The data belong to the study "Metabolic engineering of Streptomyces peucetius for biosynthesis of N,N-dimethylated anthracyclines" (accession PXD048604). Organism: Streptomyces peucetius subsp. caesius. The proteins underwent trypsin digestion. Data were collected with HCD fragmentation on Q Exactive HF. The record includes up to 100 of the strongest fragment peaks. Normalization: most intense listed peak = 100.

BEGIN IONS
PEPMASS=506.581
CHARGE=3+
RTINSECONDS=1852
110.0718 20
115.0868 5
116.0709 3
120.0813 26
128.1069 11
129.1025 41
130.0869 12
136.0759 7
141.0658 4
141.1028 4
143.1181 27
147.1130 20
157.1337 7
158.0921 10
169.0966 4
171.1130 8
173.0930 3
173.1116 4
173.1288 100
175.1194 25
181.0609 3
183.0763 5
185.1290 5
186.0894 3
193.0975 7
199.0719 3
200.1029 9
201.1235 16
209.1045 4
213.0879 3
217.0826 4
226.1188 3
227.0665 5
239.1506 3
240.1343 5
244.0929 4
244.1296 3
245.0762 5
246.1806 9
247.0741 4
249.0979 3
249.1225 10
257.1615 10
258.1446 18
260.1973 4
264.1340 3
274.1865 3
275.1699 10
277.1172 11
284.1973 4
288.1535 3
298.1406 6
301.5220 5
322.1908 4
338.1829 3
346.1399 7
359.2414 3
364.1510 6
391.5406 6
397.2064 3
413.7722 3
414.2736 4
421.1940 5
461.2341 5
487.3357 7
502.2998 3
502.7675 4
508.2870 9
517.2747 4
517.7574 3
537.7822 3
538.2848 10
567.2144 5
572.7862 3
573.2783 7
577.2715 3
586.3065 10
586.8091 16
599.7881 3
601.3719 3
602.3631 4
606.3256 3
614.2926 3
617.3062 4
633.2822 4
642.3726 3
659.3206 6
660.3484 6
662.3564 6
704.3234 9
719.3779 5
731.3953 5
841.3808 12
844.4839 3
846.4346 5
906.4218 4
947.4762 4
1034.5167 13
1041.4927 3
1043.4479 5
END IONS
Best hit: TVFESIHAGDADQK [99%]
Modified residues: none
Formula: C65H100N18O24
Monoisotopic mass: 1516.7158 Da
Share of listed intensity explained: 42%
Bonds covered: 8 of 13
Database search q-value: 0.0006
Peak labels: 110.07 = imm H | 120.08 = imm F | 129.10 = y1-H2O | 130.09 = y1-NH3 | 147.11 = y1 | 173.13 = a2 | 201.12 = b2 | 244.09 = internal AGD | 257.16 = y2-H2O | 258.14 = y2-NH3 | 275.17 = y2 | 338.18 = internal SIH | 346.14 = internal FES-H2O | 364.15 = internal FES | 421.19 = y8^2+ | 461.23 = y4 | 633.28 = y6 | 704.32 = y7 | 841.38 = y8 | 1041.49 = y10